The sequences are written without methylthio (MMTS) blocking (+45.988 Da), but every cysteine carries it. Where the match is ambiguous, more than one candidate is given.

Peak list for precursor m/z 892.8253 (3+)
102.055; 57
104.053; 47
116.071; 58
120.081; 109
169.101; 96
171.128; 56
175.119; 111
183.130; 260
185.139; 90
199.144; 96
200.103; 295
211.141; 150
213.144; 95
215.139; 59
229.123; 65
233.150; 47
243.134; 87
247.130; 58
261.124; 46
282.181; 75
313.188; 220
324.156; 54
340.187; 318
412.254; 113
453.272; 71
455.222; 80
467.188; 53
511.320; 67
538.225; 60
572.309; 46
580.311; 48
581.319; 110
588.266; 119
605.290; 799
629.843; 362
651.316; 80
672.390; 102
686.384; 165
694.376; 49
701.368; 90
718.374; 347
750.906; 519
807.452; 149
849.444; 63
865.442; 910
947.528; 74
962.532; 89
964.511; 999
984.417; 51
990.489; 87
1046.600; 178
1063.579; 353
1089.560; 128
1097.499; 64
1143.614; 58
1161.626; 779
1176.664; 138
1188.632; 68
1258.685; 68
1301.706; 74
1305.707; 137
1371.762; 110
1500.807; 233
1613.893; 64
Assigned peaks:
  175.12 y1 +R
  605.29 y5
  718.37 y6 +L
  865.44 y7 +F
  964.51 y8 +V
  1063.58 y9 +V
  1176.66 y10 +L
  1305.71 y11 +E
  200.10 b2 +AQ
  313.19 b3 +L
  412.25 b4 +V
  511.32 b5 +V
  947.53 b9
  1046.60 b10 +V
  1161.63 b11 +D
  581.32 b11 2+
  1258.69 b12 +P
  629.84 b12 2+
  1371.76 b13 +I
  686.38 b13 2+
  1500.81 b14 +E
  750.91 b14 2+
  1613.89 b15 +L
  807.45 b15 2+
  588.27 y5-NH3
  1143.61 b11-H2O
  572.31 b11-H2O 2+
  199.14 VV internal
  215.14 IE-CO internal
  243.13 IE internal
  282.18 LPA internal
  340.19 PIE internal
  453.27 PIEL internal
  467.19 HDVD internal
  102.06 imm. E
  120.08 imm. F
Candidate: AQLVVIAHDVDPIELVVFLPALCR, secure, 99%
Modifications: only the fixed ones; Chemical formula: C123H202N30O32S2; Precursor error: -0.1 ppm; Explained intensity: 79%; Cleavages seen: 16 of 23; Protein's organism: Gallus gallus

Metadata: The sample under study is from Gallus gallus. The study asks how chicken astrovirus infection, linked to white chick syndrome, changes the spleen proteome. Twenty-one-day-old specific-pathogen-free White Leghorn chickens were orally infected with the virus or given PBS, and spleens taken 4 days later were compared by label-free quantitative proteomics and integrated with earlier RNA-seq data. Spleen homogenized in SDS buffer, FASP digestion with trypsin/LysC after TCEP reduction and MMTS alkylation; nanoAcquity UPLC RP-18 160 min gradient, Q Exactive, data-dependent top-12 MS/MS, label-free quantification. Experimental condition: strain: specific-pathogen-free White Leghorn; material: spleen; time: 4 days post-infection. The peptides result from digestion with trypsin. The instrument in this experiment was Q Exactive.